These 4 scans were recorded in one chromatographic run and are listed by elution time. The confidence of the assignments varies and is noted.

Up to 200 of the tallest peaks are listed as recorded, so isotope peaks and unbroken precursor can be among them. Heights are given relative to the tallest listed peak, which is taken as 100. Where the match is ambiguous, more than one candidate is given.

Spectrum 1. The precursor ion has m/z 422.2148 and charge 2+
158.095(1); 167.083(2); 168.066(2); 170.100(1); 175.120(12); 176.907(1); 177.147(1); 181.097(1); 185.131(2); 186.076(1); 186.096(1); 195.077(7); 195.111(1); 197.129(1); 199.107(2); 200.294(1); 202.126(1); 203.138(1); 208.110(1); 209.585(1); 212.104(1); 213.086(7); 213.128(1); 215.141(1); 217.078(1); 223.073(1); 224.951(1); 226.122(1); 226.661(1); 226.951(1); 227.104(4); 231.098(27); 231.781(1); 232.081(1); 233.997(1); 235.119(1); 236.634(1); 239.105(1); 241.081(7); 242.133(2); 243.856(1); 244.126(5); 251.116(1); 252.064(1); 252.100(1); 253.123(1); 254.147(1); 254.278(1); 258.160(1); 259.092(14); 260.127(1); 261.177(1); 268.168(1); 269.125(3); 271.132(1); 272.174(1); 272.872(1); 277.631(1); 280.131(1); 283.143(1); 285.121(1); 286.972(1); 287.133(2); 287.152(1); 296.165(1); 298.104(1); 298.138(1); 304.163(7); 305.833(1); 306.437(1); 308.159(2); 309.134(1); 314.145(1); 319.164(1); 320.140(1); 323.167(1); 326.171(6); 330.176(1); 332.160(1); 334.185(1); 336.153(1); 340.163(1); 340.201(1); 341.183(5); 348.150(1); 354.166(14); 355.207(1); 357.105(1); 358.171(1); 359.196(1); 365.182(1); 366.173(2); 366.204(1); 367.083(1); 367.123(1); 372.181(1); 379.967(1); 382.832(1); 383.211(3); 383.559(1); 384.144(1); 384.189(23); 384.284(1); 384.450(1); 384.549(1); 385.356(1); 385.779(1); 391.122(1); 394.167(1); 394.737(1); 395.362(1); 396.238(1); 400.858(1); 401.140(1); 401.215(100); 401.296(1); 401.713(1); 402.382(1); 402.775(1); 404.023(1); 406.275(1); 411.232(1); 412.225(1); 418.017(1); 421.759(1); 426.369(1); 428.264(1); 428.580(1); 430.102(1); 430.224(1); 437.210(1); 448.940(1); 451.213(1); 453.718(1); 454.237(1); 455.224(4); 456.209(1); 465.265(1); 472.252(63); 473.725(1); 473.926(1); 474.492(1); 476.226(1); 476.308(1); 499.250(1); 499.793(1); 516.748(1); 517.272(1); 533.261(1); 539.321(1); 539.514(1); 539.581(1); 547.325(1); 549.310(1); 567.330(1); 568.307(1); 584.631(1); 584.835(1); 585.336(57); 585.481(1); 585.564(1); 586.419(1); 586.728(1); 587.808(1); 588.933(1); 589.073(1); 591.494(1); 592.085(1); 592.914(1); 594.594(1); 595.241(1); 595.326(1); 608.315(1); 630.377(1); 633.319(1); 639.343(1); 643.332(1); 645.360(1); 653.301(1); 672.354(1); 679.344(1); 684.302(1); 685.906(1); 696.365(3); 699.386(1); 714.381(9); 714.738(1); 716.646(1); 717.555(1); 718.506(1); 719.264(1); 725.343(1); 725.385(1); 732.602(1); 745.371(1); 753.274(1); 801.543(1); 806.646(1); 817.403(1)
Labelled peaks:
175.12  y1
272.17  y2
401.22  y3
472.25  y4
236.63  y4 2+
585.34  y5
714.38  y6
259.09  b2
372.18  b3
158.10  y1-NH3
383.21  y3-H2O
384.19  y3-NH3
454.24  y4-H2O
455.22  y4-NH3
567.33  y5-H2O
568.31  y5-NH3
696.37  y6-H2O
241.08  b2-H2O
354.17  b3-H2O
231.10  a2
185.13  LA internal
199.11  EP-CO internal
227.10  EP internal
280.13  AEP-H2O internal
298.14  AEP internal
Rank 1: EELAEPR 65% or EELAPER 35%

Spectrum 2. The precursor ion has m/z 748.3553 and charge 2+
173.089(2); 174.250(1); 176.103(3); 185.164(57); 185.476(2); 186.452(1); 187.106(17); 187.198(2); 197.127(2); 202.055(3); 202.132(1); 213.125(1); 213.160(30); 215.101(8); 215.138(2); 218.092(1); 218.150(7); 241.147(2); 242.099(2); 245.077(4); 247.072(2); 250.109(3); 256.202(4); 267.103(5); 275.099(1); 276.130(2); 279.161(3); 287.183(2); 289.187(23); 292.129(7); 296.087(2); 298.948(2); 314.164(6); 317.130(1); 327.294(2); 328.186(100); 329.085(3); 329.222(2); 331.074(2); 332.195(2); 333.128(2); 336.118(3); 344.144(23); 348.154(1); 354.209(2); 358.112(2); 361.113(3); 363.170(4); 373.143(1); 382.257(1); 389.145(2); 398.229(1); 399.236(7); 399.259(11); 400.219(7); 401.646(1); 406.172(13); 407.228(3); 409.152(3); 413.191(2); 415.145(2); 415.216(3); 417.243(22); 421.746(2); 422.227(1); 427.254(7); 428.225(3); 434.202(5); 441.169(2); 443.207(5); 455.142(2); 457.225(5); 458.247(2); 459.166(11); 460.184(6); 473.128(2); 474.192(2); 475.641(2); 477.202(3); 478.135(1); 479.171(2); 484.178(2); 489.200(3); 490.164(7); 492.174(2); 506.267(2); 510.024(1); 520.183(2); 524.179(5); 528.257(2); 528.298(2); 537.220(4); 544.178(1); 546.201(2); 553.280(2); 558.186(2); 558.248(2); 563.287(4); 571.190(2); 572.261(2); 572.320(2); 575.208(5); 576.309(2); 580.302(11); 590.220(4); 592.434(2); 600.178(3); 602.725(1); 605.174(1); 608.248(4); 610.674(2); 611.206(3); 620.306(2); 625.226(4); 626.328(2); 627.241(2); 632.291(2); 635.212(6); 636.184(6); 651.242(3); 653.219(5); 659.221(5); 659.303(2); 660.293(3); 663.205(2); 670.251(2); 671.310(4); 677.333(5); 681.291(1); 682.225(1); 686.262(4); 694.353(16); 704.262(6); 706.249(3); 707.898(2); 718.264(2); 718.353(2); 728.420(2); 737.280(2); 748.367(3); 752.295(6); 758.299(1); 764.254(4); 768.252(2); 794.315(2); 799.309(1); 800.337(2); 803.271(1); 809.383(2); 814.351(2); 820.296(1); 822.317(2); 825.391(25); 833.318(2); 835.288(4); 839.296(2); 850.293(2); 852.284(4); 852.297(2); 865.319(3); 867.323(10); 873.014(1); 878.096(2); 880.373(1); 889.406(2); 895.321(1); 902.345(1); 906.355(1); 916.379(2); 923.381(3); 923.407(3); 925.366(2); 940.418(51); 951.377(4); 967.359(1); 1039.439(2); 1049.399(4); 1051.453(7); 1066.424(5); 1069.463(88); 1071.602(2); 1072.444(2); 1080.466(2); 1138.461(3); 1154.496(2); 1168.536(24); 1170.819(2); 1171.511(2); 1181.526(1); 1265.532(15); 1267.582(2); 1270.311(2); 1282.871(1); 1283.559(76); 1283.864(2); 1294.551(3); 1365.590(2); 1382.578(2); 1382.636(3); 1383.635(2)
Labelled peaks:
218.15  y2
289.19  y3
417.24  y4
580.30  y5
694.35  y6
825.39  y7
940.42  y8
1069.46  y9
1168.54  y10
1283.56  y11
1382.64  y12
213.16  b2
328.19  b3
427.25  b4
399.24  y4-H2O
400.22  y4-NH3
563.29  y5-NH3
677.33  y6-NH3
923.38  y8-NH3
1051.45  y9-H2O
1265.53  y11-H2O
1365.59  y12-NH3
185.16  a2
399.26  a4
187.11  VD-CO internal
215.10  VD internal
245.08  ED internal
247.07  DM internal
292.13  YQ internal
344.14  DVE internal
406.17  NYQ internal
409.15  MNY internal
434.20  YQAA internal
524.18  DMNY internal
1383.64  y12 M+1
Rank 1: LVDVEDMNYQAAK 99%
Theoretical neutral mass: 1494.7024 Da
Species: Rattus norvegicus
Order not fixed by the main ion series: A12-K13

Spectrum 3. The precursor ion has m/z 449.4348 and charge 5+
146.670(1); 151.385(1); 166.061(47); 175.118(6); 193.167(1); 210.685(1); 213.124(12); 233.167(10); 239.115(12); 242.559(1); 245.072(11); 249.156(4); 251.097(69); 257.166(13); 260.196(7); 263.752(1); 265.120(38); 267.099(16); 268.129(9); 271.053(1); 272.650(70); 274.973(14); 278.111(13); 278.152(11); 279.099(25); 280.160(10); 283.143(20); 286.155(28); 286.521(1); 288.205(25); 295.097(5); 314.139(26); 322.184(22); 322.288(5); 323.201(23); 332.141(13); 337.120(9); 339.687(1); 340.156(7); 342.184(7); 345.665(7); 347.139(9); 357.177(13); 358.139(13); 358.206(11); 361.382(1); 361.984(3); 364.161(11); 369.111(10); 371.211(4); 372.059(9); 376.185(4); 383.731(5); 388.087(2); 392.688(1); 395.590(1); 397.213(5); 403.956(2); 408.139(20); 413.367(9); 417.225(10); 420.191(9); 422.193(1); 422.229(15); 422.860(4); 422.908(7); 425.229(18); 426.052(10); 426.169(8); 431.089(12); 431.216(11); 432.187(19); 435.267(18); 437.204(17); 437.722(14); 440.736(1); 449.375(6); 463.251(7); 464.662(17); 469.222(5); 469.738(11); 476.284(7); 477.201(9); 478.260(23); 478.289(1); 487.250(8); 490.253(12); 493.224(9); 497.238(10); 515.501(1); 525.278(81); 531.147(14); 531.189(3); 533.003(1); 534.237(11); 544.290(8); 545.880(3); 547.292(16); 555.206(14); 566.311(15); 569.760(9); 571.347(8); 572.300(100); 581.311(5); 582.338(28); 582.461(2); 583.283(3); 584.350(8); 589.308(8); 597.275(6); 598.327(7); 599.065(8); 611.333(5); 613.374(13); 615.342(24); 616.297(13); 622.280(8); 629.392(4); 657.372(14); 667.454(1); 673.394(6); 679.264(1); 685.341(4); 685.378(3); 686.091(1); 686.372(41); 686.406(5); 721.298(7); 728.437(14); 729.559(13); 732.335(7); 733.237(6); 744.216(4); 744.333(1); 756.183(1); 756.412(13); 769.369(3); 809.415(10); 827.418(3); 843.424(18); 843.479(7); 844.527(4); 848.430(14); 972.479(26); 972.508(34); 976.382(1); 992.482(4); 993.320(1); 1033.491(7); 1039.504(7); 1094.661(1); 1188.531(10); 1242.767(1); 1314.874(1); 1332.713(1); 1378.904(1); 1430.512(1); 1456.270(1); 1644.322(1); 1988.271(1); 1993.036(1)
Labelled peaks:
358.21  y3
487.25  y4
615.34  y5
728.44  y6
422.23  y7 2+
972.51  y8
239.12  b2
572.30  b5
685.38  b6
848.43  b7
598.33  y5-NH3
827.42  y13-H2O 2+
Rank 1: HTHPVLYLFYEDIKENPK 90%
Theoretical neutral mass: 2242.1423 Da
Species: Rattus norvegicus
Order not fixed by the main ion series: H1-T2, H3-V5, L8-Y10, N16-K18

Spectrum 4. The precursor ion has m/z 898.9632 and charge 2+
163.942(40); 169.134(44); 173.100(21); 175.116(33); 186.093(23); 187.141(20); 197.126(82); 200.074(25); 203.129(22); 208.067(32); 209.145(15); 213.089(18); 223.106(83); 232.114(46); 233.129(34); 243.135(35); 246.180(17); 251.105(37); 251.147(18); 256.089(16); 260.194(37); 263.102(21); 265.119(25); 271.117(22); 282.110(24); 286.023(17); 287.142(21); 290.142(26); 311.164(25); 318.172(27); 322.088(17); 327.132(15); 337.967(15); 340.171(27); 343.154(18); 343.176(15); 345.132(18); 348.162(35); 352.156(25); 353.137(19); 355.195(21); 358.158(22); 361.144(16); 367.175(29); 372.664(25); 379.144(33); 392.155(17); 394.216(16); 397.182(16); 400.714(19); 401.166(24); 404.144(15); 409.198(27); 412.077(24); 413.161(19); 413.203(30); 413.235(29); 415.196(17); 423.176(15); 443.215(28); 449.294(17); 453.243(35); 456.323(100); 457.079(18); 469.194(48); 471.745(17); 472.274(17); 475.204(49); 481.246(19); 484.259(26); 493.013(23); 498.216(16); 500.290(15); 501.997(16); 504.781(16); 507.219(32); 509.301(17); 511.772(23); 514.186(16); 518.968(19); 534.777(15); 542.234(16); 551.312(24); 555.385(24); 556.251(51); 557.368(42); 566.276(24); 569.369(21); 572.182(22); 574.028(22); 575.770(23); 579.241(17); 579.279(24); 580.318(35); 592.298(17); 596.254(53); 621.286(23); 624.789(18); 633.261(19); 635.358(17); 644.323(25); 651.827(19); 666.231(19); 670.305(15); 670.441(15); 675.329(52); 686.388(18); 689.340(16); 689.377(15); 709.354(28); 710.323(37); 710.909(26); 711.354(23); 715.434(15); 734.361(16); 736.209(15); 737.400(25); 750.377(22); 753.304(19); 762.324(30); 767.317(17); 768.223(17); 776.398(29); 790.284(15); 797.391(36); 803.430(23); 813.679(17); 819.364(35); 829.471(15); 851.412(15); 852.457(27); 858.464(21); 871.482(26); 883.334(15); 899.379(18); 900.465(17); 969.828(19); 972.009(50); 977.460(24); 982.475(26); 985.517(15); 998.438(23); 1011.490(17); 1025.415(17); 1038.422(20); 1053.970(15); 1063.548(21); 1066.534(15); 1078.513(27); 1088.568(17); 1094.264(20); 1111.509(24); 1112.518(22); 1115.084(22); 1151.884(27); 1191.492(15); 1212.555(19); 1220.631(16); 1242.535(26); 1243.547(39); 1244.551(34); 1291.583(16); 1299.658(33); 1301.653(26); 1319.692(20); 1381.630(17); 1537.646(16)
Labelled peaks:
260.19  y2
456.32  y4
555.39  y5
1088.57  y10
481.25  b4
580.32  b5
709.35  b6
851.41  b8
982.48  b9
1111.51  b10
556.25  b10 2+
1242.54  b11
1299.66  y12-NH3
197.13  b2-H2O
187.14  a2
453.24  a4
1112.52  b10 M+1
1243.55  b11 M+1
1244.55  b11 M+2
Rank 1: ITEHVEAAMEMVPVLK 99%
Theoretical neutral mass: 1795.9212 Da
Species: Rattus norvegicus
Order not fixed by the main ion series: I1-H4, P13-V14, L15-K16

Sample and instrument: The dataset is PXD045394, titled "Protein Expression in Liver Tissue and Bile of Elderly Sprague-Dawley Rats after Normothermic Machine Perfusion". The sample analysed here came from Rattus norvegicus. The study asks how donor age affects liver graft quality during normothermic ex vivo machine perfusion. Livers from 3- and 12-month-old rats were either perfused for 6 hours at 37 °C or kept in static cold storage as reference (6 per group). Liver tissue and bile after perfusion were analysed by label-free proteomics. Recorded for this sample: strain: Sprague-Dawley; material: liver tissue. Digestion was done with trypsin. Instrument of acquisition: impact II.